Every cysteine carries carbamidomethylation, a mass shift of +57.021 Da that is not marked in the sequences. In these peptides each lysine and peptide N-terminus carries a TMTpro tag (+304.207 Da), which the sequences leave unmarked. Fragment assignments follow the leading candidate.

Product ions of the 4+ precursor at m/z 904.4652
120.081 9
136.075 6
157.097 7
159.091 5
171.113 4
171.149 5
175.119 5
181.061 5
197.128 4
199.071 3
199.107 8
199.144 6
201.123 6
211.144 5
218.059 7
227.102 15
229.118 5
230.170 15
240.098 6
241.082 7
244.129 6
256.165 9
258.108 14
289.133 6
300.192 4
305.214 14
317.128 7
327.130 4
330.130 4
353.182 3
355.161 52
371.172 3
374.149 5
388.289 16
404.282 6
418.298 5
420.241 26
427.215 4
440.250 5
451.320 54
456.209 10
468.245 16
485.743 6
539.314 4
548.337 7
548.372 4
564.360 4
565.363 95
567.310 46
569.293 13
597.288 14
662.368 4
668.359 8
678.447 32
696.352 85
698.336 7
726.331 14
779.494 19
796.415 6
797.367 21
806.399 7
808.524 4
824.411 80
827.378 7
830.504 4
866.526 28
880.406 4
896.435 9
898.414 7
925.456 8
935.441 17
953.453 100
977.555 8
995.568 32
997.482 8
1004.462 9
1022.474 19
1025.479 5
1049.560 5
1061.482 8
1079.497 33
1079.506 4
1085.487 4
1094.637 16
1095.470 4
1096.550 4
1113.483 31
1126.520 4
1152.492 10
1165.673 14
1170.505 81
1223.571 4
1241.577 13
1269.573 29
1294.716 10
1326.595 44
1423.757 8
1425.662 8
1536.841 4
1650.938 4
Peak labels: imm F 120.081, internal-GV 157.097, internal-AV 171.113, internal-VV-CO 171.149, internal-TP 199.107, internal-VV 199.144, internal-VT 201.123, internal-CG 218.059, internal-PE 227.102, internal-VE 229.118, internal-EQ-H2O 240.098, internal-VGV 256.165, internal-EQ 258.108, internal-VVT 300.192, cleaved tag 305.214, internal-CGV 317.128, internal-EEA 330.130, internal-PEQ 355.161, internal-CGVG 374.149, b1 420.241, internal-VTPE 427.215, y1 451.320, internal-TPEQ 456.209, internal-PEQI 468.245, a2 539.314, y2-NH3 548.337, y2 565.363, b2 567.310, internal-PEQIE 597.288, a3 668.359, y3 678.447, b3 696.352, internal-PEQIEE 726.331, y4 779.494, a4 796.415, b4-H2O 806.399, b4 824.411, y5 866.526, a5 925.456, b5-H2O 935.441, b5 953.453, y6-H2O 977.555, y6 995.568, a6 1085.487, y7 1094.637, b6-H2O 1095.470, b6 1113.483, b7-H2O 1152.492, y8 1165.673, b7 1170.505, a8 1241.577, b8 1269.573, y9 1294.716, b9 1326.595, y10 1423.757, b10 1425.662, y11 1536.841
Sequence: DFEQECGVGVVVTPEQIEEAVESTINK
ID confidence: 99%
Elemental formula: C144[13C]14H254N34[15N]4O55S
Precursor mass error: -0.0 ppm
Bond coverage: 21 of 26
Source protein: Glutamine--tRNA ligase (Qars1, Q8BML9)
Residues: 106-132
Organism: Mus musculus

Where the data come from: The sample derives from Mus musculus. The sample: material: chondrocytes; extract: total protein (unenriched); fraction: 07. Digestion enzyme: trypsin. The instrument used was Orbitrap Fusion Lumos.